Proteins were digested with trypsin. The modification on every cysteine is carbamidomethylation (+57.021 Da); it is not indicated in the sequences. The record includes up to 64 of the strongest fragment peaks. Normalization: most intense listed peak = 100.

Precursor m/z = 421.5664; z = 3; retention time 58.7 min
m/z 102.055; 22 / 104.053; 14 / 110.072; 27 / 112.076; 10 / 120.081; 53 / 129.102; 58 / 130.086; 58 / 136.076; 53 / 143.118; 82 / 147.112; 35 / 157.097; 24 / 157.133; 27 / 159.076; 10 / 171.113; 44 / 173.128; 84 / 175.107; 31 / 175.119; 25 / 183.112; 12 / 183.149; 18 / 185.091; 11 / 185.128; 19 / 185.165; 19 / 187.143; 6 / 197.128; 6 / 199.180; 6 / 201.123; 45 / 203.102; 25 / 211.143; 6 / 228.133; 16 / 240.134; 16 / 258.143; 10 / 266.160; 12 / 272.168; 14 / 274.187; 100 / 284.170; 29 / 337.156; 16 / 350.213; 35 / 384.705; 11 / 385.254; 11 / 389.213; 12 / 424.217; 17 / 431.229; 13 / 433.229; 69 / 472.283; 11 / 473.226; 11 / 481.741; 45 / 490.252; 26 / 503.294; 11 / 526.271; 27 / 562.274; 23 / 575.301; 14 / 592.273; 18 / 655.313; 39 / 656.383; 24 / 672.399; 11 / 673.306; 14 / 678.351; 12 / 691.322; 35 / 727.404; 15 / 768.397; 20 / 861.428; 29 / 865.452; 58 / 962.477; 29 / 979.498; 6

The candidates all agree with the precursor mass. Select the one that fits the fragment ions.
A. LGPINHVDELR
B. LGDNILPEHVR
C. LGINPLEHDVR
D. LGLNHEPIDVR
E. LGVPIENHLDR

It's C: LGINPLEHDVR. The matched b and y ions number 5 for A, 4 for B, 13 for C, 9 for D and 3 for E.

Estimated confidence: 99%
Identified fragments: 102.055 = imm(E), 110.072 = imm(H), 143.118 = a2, 171.113 = b2, 175.119 = y1, 274.187 = y2, 384.705 = y6 2+, 389.213 = y3, 433.229 = y7 2+, 481.741 = y8-NH3 2+, 490.252 = y8 2+, 526.271 = y4, 575.301 = y10 2+, 592.273 = int. PLEHD, 655.313 = y5, 768.397 = y6, 865.452 = y7, 979.498 = y8